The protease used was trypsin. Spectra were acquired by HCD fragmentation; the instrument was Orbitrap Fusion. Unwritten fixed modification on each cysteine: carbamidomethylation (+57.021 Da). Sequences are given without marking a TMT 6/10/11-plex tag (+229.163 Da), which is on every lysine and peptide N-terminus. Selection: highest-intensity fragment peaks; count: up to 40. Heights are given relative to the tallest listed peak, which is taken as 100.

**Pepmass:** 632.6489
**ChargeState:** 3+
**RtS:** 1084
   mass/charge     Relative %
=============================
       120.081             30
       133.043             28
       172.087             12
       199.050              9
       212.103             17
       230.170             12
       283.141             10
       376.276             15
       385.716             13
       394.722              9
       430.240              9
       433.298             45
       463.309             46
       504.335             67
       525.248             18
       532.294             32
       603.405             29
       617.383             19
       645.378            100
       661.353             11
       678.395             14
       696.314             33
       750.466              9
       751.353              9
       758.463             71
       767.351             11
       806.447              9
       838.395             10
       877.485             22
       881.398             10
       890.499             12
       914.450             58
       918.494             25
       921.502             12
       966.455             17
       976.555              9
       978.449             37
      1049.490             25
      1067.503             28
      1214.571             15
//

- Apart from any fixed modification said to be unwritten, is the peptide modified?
  Yes. What should be reported: oxidation on M13.

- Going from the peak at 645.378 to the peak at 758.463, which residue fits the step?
  gap=113.085; residue=leucine or isoleucine (L/I); residue mass=113.084

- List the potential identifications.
  ASSGLLCPNAPNM(+15.99)YR (confidence 99%)

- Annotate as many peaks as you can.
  [(133.04, "imm C(cam)"), (230.17, "whole tag"), (283.14, "int. PNA"), (532.29, "b4"), (617.38, "a5"), (645.38, "b5"), (696.31, "y5"), (758.46, "b6"), (767.35, "y6"), (881.40, "y7"), (890.50, "a7"), (914.45, "y8-64"), (918.49, "b7"), (978.45, "y8")]

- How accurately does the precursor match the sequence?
  We calculate m/z 632.6484, so the error is +0.9 ppm.